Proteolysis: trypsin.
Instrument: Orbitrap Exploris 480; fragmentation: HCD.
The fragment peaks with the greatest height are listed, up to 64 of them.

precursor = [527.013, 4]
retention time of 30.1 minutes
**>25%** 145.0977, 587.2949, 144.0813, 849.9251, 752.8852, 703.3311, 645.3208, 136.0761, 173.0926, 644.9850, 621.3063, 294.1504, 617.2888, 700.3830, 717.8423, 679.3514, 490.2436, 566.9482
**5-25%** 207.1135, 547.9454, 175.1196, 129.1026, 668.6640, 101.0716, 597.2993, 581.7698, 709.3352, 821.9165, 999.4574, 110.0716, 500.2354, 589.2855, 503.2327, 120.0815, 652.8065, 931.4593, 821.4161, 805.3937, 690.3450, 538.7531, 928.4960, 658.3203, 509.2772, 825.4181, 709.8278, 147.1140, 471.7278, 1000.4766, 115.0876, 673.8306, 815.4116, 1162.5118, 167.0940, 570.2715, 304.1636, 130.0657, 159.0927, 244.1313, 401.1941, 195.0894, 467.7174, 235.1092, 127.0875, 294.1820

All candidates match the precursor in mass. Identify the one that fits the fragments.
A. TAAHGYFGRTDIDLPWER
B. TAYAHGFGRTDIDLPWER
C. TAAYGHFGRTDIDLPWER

C, peptide TAAYGHFGRTDIDLPWER. Matches (b and y ions) = 17 for A, 16 for B and 21 for C.

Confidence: 0.99
Peak identities: 145.0977 a2; 587.2949 y4; 849.9251 y14^2; 752.8852 y12^2; 703.3311 b13^2; 645.3208 y16^3 iso1; 136.0761 Y immonium; 173.0926 b2; 644.9850 y16^3; 621.3063 y15^3; 294.1504 y4^2; 700.3830 y5; 679.3514 y11^2; 490.2436 y3; 566.9482 y14^3; 207.1135 internal AY-CO; 547.9454 y13^3; 175.1196 y1; 668.6640 y17^3; 821.9165 y13^2 iso1; 110.0716 H immonium; 120.0815 F immonium; 931.4593 y15^2; 821.4161 y13^2; 928.4960 y7; 815.4116 y6; 167.0940 internal GH-CO; 570.2715 y4-NH3; 304.1636 y2; 159.0927 W immonium; 244.1313 b3; 195.0894 internal GH; 235.1092 internal AY